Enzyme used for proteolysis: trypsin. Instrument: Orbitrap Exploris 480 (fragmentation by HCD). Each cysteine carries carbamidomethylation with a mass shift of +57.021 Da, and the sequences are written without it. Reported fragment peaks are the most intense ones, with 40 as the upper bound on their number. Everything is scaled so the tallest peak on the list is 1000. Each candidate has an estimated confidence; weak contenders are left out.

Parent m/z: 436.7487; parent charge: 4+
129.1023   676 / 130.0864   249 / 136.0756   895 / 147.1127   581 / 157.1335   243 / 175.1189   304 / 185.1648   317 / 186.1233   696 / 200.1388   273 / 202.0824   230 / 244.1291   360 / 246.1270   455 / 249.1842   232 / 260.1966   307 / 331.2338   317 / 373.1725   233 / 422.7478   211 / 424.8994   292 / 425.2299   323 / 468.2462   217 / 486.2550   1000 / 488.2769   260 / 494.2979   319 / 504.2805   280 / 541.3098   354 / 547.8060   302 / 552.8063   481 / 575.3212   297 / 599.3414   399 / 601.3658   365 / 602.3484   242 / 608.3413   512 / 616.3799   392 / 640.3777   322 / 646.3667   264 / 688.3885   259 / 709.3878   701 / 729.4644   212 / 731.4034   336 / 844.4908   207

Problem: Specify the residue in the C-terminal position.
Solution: R = arginine.

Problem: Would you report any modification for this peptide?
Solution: The answer is no.

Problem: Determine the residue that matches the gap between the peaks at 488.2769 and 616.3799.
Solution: Taking the difference yields 128.1030, in agreement with lysine (K), residue mass 128.0950.

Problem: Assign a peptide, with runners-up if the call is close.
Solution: VIRGVDPYLDKEALR
Match probability: 85%
Also possible: VLRGVDPYLDKEALR (confidence 10%)
Mass alone cannot separate the I and L versions.

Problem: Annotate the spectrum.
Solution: 486.2550 int. LDKE, 136.0756 immonium Y, 552.8063 y9^2, 616.3799 y5, 731.4034 y6, 640.3777 b6, 185.1648 a2, 175.1189 y1, 504.2805 y8^2, 488.2769 y4, 373.1725 int. DKE, 422.7478 y7^2, 844.4908 y7

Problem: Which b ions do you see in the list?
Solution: b6.

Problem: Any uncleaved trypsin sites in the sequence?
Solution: No cut occurred after R3 and K11, so the count is 2.

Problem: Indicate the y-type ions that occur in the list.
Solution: y1, y4, y5, y6, y7, y8 and y9.